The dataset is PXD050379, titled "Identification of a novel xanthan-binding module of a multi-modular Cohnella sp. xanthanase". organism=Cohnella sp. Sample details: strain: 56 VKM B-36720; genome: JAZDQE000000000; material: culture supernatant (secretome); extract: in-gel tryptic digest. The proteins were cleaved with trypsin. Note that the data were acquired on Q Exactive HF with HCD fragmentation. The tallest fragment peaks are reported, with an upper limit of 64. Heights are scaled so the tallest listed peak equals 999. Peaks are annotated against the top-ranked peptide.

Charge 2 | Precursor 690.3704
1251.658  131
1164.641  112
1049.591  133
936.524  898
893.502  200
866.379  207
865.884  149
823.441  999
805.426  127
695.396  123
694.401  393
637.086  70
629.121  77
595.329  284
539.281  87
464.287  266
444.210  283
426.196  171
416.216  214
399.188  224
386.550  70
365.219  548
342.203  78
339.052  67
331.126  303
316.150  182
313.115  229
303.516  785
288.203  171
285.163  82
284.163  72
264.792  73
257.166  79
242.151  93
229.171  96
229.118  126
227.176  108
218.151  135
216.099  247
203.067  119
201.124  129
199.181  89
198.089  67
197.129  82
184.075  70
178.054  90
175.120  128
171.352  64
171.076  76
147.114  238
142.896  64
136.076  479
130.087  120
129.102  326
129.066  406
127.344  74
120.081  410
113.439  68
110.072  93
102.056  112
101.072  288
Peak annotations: 147.11: y1+ +K; 218.15: y2+ +A; 365.22: y3+ +F; 464.29: y4+ +V; 595.33: y5+ +M; 694.40: y6+ +V; 823.44: y7+ +E; 936.52: y8+ +L; 1164.64: y10+ +DL; 1251.66: y11+ +S; 129.07: b2+ +GA; 216.10: b3+ +S; 331.13: b4+ +D; 444.21: b5+ +L; 129.10: y1-H2O+; 130.09: y1-NH3+; 201.12: y2-NH3+; 805.43: y7-H2O+; 198.09: b3-H2O+; 313.12: b4-H2O+; 426.20: b5-H2O+; 539.28: b6-H2O+; 101.07: a2+; 416.22: a5+; 199.18: internal LL-CO; 203.07: internal SD; 227.18: internal LL; 229.12: internal DL; 316.15: internal SDL; 342.20: internal DLL; 102.06: immonium E; 120.08: immonium F
Interpretation: GASDLLEVMVFAK
Confidence: 99%
Modified residues: none
Elemental formula: C62H102N14O19S
Monoisotopic mass: 1378.7166 Da
Error: +7.0 ppm
Share of listed intensity explained: 67%
Bond coverage: 11 of 12
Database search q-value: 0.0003